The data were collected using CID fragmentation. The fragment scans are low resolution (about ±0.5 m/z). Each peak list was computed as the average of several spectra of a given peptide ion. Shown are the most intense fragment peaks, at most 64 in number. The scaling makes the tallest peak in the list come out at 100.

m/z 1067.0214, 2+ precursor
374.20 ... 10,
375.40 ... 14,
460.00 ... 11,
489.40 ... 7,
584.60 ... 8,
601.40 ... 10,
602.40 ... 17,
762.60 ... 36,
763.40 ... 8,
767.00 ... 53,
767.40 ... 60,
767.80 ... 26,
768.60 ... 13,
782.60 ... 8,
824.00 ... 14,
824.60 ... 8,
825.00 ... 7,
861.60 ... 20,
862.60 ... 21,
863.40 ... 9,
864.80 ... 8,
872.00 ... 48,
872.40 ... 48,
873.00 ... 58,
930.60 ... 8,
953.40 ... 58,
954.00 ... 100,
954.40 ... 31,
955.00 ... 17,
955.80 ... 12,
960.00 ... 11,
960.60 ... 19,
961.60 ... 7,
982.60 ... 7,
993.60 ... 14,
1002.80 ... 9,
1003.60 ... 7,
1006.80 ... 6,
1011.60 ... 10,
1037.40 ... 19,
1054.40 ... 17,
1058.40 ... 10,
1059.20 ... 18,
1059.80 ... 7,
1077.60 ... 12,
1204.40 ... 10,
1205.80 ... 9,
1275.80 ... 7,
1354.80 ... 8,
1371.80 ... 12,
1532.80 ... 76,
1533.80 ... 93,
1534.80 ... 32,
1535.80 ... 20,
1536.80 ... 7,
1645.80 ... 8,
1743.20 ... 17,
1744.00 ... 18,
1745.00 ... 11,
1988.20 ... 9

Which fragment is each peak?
{"374.20": "y3 or b3-NH3", "601.40": "b5", "602.40": "y5", "762.60": "y6", "763.40": "y6 13C", "767.00": "y13^2+", "861.60": "y7", "872.40": "y15^2+", "953.40": "y16^2+", "960.60": "y8", "961.60": "y8 13C", "1275.80": "y11", "1354.80": "b12-NH3", "1371.80": "b12", "1532.80": "y13", "1645.80": "y14"}

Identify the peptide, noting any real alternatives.
INYPLPC(+57.02)AEDVVC(+57.02)EVNLK (firm)